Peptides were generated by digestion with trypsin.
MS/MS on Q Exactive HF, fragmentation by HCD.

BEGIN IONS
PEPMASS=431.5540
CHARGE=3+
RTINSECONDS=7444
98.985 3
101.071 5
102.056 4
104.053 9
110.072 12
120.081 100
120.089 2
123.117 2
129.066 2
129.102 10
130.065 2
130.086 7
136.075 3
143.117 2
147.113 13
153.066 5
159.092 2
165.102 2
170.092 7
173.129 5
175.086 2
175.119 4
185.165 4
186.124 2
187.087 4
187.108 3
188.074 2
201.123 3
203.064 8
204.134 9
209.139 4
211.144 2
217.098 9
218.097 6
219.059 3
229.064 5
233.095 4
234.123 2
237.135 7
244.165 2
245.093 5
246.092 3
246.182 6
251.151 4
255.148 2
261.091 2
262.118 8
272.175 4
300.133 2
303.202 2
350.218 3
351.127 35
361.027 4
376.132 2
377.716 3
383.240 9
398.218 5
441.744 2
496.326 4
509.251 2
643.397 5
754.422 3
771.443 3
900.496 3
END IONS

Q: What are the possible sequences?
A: FNMEQFLHVK (99%)

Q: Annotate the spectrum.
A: 120.08 = F immonium | 147.11 = y1 | 110.07 = H immonium | 129.10 = y1-H2O | 383.24 = y3 | 104.05 = M immonium | 262.12 = b2 | 237.14 = HV internal | 130.09 = y1-NH3 | 246.18 = y2 | 218.10 = NM-CO internal | 643.40 = y5 | 245.09 = b2-NH3 | 398.22 = FLH internal | 101.07 = Q immonium | 251.15 = LH internal | 209.14 = HV-CO internal | 233.10 = ME-CO internal | 496.33 = y4 | 102.06 = E immonium | 900.50 = y7 | 377.72 = y6-NH3^2+ | 754.42 = y6-NH3 | 771.44 = y6 | 246.09 = NM internal | 350.22 = LHV internal | 261.09 = ME internal | 234.12 = a2 | 441.74 = y7-H2O^2+ | 376.13 = b3-NH3

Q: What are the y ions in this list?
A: y1, y2, y3, y4, y5, y6 and y7.

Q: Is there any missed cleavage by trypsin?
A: Zero.